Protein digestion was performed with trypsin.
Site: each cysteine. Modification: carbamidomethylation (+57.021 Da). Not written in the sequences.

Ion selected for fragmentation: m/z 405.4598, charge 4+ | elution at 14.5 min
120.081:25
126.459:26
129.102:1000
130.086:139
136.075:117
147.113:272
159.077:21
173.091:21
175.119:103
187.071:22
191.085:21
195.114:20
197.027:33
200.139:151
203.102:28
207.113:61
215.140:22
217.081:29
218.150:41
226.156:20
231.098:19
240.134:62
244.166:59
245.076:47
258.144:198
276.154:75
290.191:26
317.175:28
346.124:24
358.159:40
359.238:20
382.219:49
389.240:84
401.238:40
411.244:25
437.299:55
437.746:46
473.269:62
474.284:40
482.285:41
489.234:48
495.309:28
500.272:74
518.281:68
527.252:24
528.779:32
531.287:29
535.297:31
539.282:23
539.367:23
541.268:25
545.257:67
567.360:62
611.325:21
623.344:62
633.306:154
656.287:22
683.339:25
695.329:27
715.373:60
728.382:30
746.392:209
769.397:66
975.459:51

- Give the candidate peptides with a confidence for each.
  AKTEDEAKIDELEK
Estimated probability: 0.99

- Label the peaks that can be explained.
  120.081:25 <?>
126.459:26 <?>
129.102:1000 <y1-18>
130.086:139 <y1-17>
136.075:117 <?>
147.113:272 <y1>
159.077:21 <?>
173.091:21 <?>
175.119:103 <?>
187.071:22 <?>
191.085:21 <?>
195.114:20 <?>
197.027:33 <?>
200.139:151 <b2>
203.102:28 <?>
207.113:61 <?>
215.140:22 <?>
217.081:29 <?>
218.150:41 <?>
226.156:20 <?>
231.098:19 <?>
240.134:62 <?>
244.166:59 <?>
245.076:47 <?>
258.144:198 <y2-18>
276.154:75 <y2>
290.191:26 <?>
317.175:28 <?>
346.124:24 <TED internal>
358.159:40 <IDE internal>
359.238:20 <?>
382.219:49 <?>
389.240:84 <y3>
401.238:40 <?>
411.244:25 <?>
437.299:55 <?>
437.746:46 <y7(2+)>
473.269:62 <y8(2+)>
474.284:40 <?>
482.285:41 <?>
489.234:48 <?>
495.309:28 <?>
500.272:74 <y4-18>
518.281:68 <y4>
527.252:24 <b5-18>
528.779:32 <y9-18(2+)>
531.287:29 <?>
535.297:31 <?>
539.282:23 <?>
539.367:23 <?>
541.268:25 <?>
545.257:67 <b5>
567.360:62 <?>
611.325:21 <?>
623.344:62 <?>
633.306:154 <y5>
656.287:22 <b6-18>
683.339:25 <?>
695.329:27 <?>
715.373:60 <?>
728.382:30 <y6-18>
746.392:209 <y6>
769.397:66 <?>
975.459:51 <?>

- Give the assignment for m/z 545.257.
  Peak at m/z 545.257, assigned b5: the first 5 residues (AKTED), charge 1+.